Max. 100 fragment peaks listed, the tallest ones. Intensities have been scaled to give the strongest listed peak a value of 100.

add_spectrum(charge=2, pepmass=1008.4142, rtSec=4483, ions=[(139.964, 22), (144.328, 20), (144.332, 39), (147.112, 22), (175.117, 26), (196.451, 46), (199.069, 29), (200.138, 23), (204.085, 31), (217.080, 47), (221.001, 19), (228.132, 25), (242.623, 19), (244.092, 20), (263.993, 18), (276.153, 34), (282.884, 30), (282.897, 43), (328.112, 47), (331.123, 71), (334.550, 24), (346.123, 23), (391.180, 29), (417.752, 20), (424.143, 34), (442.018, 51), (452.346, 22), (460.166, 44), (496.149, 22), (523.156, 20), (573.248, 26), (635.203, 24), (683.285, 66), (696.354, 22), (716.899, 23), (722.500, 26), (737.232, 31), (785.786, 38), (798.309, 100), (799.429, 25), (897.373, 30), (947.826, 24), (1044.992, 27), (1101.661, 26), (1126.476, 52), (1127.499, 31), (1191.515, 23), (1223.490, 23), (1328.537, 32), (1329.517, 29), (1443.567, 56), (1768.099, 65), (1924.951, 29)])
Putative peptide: [Acetyl]-SSENLDSDTQVDYEDEK
Estimated probability: 99%
Next best: nothing close
PTMs: acetylation on the N-terminus
Monoisotopic mass: 2014.8127 Da
Error: +0.6 ppm
Matched intensity: 42%
Bonds covered: 12 of 16
Protein's organism: Sparus aurata
Measured neutral mass: 2014.814 Da
Stretches of unproven order: S1-S2, S7-D8, T9-Q10, Y13-E14
Matched peaks: 147.112 (y1), 276.153 (y2), 391.180 (y3), 683.285 (y5), 798.309 (y6), 897.373 (y7), 1126.476 (y9), 1328.537 (y11), 1443.567 (y12), 217.080 (b2), 346.123 (b3), 460.166 (b4), 573.248 (b5), 1223.490 (y10-H2O), 199.069 (b2-H2O), 328.112 (b3-H2O), 331.123 (int(SEN))

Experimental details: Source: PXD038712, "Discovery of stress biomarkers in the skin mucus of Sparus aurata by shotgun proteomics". The biological material was derived from Sparus aurata. Protease used: trypsin. Which instrument? Q Exactive.